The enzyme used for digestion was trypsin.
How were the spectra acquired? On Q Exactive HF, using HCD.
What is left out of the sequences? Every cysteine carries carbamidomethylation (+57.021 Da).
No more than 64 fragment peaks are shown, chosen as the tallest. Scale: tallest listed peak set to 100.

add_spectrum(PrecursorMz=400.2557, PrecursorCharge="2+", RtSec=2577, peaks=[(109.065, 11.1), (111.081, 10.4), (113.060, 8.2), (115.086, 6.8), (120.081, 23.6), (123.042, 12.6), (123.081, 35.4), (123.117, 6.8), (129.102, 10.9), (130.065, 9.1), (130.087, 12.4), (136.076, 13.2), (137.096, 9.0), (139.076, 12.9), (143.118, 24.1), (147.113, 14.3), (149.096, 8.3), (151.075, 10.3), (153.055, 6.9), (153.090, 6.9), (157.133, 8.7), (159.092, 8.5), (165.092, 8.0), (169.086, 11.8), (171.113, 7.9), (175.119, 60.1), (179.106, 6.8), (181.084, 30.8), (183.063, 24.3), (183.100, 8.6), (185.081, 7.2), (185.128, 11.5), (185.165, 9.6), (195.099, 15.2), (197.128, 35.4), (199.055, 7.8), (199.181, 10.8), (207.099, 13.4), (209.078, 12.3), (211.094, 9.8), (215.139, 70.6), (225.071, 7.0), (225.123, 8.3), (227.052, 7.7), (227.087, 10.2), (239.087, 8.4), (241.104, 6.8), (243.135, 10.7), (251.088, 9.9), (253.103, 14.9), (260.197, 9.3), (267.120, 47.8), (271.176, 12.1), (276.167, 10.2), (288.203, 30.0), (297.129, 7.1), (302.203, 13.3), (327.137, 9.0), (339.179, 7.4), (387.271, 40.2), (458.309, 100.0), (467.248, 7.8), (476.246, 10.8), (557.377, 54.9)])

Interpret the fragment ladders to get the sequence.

The precursor has m/z 400.2557 and charge 2+, which gives a neutral mass of 798.497 Da.

Here is the y series, read from the C-terminus and starting from water plus a proton (19.018):
y1 175.119: +156.101 = R
y2 288.203: +113.084 = L/I
y3 387.271: +99.068 = V
y4 458.309: +71.038 = A
y5 557.377: +99.068 = V
Gap from the last y ion to MH+: 242.13 = a gap (could be E + L/I, or K + N, in either order)

These steps get as far as [242.13 Da]VAVLR, leaving the gaps open. I and L are not distinguished.

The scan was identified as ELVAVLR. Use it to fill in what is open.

242.13 Da is EL, whose residues add up to 242.127.
Its calculated mass is 798.496 Da, and the precursor gives 798.497.

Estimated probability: 95%
Peak annotations: 175.12 = y1; 215.14 = a2; 225.12 = b2-18; 243.14 = b2; 271.18 = y2-17; 288.20 = y2; 387.27 = y3; 458.31 = y4; 557.38 = y5